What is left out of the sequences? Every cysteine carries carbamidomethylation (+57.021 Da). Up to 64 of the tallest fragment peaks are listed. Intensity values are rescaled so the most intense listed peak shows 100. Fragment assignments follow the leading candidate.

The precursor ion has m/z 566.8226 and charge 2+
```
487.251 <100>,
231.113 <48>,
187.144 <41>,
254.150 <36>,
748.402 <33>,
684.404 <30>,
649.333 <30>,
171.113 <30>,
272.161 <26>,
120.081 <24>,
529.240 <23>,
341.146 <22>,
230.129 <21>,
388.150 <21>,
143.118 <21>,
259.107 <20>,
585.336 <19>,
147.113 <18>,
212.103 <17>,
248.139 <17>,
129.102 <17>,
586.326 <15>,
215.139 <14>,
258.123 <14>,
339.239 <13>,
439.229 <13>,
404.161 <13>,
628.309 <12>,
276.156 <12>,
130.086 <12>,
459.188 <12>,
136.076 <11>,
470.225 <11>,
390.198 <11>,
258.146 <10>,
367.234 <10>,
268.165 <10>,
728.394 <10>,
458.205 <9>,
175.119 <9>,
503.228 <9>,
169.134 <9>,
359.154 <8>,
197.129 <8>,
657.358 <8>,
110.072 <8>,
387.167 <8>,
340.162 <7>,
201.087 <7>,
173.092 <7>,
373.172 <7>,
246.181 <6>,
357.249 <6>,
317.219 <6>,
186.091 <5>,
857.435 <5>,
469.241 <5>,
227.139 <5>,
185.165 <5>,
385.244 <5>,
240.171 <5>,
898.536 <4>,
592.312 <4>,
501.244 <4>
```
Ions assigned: 129.102 is y1-H2O+; 130.086 is y1-NH3+; 143.118 is a2+; 147.113 is y1+; 171.113 is b2+; 246.181 is y2+; 254.150 is b3-H2O+; 272.161 is b3+; 317.219 is y3+; 357.249 is a4+; 367.234 is b4-H2O+; 385.244 is b4+; 585.336 is y7-CH4SO+; 592.312 is y6+; 649.333 is y7+; 684.404 is y8-CH4SO+; 748.402 is y8+; 898.536 is y10-CH4SO+
Assignment: VATIVGGM[+15.9949]AAVK
Reliability: 99%
Modified residues: oxidation on M8
Calculated monoisotopic mass: 1131.6322 Da
Mass error: -1.4 ppm
Intensity explained: 32%
Neutral mass: 1131.631 Da
Order taken from the database: V1-A2, G7-A9

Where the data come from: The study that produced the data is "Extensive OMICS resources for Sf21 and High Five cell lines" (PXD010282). The study covers Spodoptera frugiperda and Trichoplusia ni. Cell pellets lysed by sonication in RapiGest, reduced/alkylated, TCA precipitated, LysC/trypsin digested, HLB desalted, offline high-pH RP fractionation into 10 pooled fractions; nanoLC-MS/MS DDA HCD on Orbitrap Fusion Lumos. The protease here was trypsin. Peaks come from MaxQuant's processed lists, in which most multiply charged fragments are given as 1+.